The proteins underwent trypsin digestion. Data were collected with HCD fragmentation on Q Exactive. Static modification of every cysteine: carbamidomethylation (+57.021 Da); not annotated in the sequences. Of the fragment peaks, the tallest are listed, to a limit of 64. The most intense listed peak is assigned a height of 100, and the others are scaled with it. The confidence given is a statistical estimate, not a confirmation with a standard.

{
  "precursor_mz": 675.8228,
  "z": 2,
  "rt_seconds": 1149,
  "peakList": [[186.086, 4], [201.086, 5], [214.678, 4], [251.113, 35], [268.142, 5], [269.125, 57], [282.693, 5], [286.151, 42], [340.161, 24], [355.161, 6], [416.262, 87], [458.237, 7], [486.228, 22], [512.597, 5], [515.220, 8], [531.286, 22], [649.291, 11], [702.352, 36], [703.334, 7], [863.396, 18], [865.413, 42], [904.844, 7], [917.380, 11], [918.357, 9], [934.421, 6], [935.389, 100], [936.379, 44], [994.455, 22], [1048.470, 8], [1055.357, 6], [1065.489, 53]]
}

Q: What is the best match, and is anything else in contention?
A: ERAEYGNDLQR (confidence 99%)

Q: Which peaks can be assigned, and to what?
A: 416.262 [y3], 531.286 [y4], 702.352 [y6], 865.413 [y7], 994.455 [y8], 1065.489 [y9], 286.151 [b2], 486.228 [b4], 649.291 [b5], 935.389 [b8], 1048.470 [b9], 268.142 [b2-H2O], 269.125 [b2-NH3], 340.161 [b3-NH3], 917.380 [b8-H2O], 918.357 [b8-NH3], 458.237 [a4], 201.086 [AE internal]